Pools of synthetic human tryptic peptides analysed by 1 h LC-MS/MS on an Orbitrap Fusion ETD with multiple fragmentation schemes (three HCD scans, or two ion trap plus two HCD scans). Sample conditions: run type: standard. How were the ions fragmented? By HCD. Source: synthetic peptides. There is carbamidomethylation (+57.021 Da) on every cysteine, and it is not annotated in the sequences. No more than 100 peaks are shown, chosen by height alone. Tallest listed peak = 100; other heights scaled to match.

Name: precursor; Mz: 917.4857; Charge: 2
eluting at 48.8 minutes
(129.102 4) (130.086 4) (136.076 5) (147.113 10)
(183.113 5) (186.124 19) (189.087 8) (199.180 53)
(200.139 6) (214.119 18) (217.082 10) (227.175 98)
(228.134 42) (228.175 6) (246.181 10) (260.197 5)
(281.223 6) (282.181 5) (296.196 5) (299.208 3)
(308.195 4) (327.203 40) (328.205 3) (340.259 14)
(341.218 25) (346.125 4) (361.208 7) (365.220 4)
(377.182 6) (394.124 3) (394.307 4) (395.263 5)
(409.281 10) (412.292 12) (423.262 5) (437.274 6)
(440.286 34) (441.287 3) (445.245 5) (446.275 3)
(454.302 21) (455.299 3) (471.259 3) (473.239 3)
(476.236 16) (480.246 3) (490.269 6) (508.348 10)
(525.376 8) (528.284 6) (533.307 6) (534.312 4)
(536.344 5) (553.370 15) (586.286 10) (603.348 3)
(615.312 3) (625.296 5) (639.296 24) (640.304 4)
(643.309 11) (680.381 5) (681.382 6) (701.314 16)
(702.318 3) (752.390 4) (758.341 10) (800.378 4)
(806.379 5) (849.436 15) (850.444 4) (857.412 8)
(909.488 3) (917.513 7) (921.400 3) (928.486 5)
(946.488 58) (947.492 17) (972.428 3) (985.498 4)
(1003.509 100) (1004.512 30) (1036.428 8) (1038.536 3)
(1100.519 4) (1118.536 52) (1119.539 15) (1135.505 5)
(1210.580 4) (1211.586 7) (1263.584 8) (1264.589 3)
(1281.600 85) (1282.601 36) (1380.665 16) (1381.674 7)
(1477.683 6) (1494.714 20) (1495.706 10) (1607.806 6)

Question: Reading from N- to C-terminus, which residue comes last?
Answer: Lysine, written K.

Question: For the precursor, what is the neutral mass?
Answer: 1832.957 Da, calculated as (m/z − 1.00728) × 2.

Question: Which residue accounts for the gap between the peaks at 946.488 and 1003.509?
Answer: Delta = 57.021; match: glycine (G) (residue mass 57.021).

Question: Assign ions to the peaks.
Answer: [(147.113, "y1"), (246.181, "y2"), (361.208, "y3"), (476.236, "y4"), (639.296, "y5"), (849.436, "y7"), (946.488, "y8"), (1003.509, "y9"), (1118.536, "y10"), (1281.600, "y11"), (1380.665, "y12"), (1494.714, "y13"), (1607.806, "y14"), (227.175, "b2"), (340.259, "b3"), (454.302, "b4"), (553.370, "b5"), (129.102, "y1-H2O"), (130.086, "y1-NH3"), (928.486, "y8-H2O"), (985.498, "y9-H2O"), (1100.519, "y10-H2O"), (1263.584, "y11-H2O"), (1477.683, "y13-NH3"), (437.274, "b4-NH3"), (536.344, "b5-NH3"), (199.180, "a2"), (525.376, "a5"), (186.124, "internal-NV-CO"), (200.139, "internal-IN-CO"), (214.119, "internal-NV"), (228.134, "internal-IN"), (308.195, "internal-PPL"), (327.203, "internal-INV"), (341.218, "internal-LIN"), (365.220, "internal-GPPL"), (377.182, "internal-NVY"), (394.124, "internal-YDD"), (440.286, "internal-LINV"), (471.259, "internal-PPLY"), (490.269, "internal-INVY"), (586.286, "internal-PPLYD"), (701.314, "internal-PPLYDD"), (136.076, "Imm-Y"), (328.205, "internal-INV isotope"), (441.287, "internal-LINV isotope"), (640.304, "y5 isotope"), (702.318, "internal-PPLYDD isotope"), (850.444, "y7 isotope"), (947.492, "y8 isotope"), (1004.512, "y9 isotope"), (1119.539, "y10 isotope"), (1264.589, "y11-H2O isotope"), (1282.601, "y11 isotope"), (1381.674, "y12 isotope"), (1495.706, "y13 isotope")]

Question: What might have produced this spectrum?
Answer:
1) ILINVYDGPPLYDDVK [0.99]

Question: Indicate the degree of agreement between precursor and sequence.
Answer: The deviation from the calculated m/z of 917.4853 is +0.5 ppm.

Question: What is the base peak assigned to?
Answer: The peak at m/z 1003.509 is y9: the last 9 residues (GPPLYDDVK), charge 1+.

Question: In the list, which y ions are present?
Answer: y1, y2, y3, y4, y5, y7, y8, y9, y10, y11, y12, y13 and y14.